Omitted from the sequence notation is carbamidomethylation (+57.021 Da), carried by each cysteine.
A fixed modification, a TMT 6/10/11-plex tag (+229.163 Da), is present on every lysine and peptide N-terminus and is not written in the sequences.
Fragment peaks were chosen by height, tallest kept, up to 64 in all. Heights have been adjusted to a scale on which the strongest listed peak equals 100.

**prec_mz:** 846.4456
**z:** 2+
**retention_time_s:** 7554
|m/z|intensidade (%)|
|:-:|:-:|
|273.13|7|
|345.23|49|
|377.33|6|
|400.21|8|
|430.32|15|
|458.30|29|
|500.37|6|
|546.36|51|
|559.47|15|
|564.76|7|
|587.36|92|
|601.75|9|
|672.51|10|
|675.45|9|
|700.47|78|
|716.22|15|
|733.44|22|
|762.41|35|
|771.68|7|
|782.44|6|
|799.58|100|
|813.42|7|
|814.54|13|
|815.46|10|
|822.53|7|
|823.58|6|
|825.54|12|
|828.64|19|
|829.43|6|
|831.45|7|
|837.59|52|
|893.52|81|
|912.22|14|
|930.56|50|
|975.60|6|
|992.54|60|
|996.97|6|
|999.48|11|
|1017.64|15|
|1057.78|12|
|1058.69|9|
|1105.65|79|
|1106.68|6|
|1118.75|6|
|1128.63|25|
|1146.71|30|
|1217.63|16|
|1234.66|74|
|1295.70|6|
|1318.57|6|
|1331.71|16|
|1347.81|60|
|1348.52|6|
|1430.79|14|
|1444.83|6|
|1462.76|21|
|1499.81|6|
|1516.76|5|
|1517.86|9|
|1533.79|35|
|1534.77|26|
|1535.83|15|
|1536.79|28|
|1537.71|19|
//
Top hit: DIELVMSQ(deam)ANVSR (99%)
PTMs: deamidation on Q8; Molecular formula: C68[13C]4H123N18[15N]O25S; Calculated mass: 1690.8763 Da; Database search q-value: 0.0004; Source protein: Nascent polypeptide-associated complex subunit alpha (NACA, Q13765); Measured neutral mass: 1690.877 Da; Stretches of unproven order: none
Peaks accounted for:
m/z 799.58: b5
m/z 587.36: b3
m/z 893.52: y8
m/z 1105.65: y10
m/z 700.47: b4
m/z 1234.66: y11
m/z 1347.81: y12
m/z 992.54: y9
m/z 837.59: precursor-H2O++
m/z 546.36: y5
m/z 930.56: b6
m/z 345.23: b1
m/z 762.41: y7
m/z 1146.71: b8
m/z 458.30: b2
m/z 1128.63: b8-H2O
m/z 1217.63: b9
m/z 1331.71: b10
m/z 559.47: a3
m/z 1017.64: b7
m/z 430.32: a2
m/z 1430.79: b11
m/z 672.51: a4
m/z 675.45: y6
m/z 1517.86: b12
m/z 771.68: a5
m/z 1499.81: b12-H2O
m/z 1106.68: y10 M+1
m/z 975.60: y9-NH3
m/z 1118.75: a8

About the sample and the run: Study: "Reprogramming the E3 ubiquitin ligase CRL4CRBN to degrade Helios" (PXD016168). This sample is of Homo sapiens origin. Conditions of this sample: run type: fraction series; strain: Jurkat; material: cells; health: T-cell acute lymphoblastic leukemia cell line; time: 4 hours; tmt channels: vehicle (DMSO) x3, ALV1 1 µM, ALV2 1 µM; fraction: 22. Proteolysis was carried out with trypsin. Acquisition: CID on Orbitrap Fusion Lumos. Fragments were measured at unit resolution, so match them within 0.5 m/z.